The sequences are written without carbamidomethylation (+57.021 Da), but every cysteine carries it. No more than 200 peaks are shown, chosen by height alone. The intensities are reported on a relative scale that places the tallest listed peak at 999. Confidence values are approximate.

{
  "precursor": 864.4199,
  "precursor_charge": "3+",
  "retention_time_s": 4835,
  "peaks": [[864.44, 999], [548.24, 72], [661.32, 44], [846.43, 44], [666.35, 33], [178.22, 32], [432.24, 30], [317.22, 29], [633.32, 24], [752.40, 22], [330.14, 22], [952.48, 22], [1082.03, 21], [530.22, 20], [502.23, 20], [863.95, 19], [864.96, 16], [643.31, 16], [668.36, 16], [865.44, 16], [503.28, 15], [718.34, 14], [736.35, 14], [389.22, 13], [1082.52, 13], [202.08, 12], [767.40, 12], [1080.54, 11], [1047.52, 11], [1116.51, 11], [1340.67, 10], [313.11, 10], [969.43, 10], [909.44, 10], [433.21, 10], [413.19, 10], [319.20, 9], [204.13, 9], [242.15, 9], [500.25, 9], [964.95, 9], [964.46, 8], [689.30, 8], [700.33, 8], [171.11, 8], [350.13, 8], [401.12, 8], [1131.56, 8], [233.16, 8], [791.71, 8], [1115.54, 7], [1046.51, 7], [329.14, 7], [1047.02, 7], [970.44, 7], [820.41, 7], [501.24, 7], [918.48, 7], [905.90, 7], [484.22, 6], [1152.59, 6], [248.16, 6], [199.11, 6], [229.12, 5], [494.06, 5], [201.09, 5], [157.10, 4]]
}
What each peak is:
y2 +TK	248.16
y3 +A	319.20
y6 +SYV	668.36
y17 2+	1046.51
y18 2+ +A	1082.03
y19 2+ +V	1131.56
b2 +SN	202.08
b3 +Q	330.14
b5 +VA	500.25
b15 2+	905.90
y16-NH3 2+	964.46
b3-NH3	313.11
y17 2+ isotope	1047.02
y17 2+ 2nd isotope	1047.52
y18 2+ isotope	1082.52
Ranking: {"SNQVAFQHFQELDEHISYVATK": 0.90}
Molecular formula: C116H171N31O37
Bonds covered: 8 of 21
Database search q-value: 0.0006
Taxon: Homo sapiens
Precursor neutral mass: 2590.238 Da

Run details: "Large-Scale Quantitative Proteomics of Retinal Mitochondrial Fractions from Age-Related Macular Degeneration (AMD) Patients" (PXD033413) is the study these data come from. Sample source (organism): Homo sapiens. The sample: material: retinal pigment epithelium, organelle-enriched fraction; clinical group: early AMD (Minnesota Grading System stage 2). Proteins were digested with trypsin. Spectrometer: Orbitrap Fusion Lumos.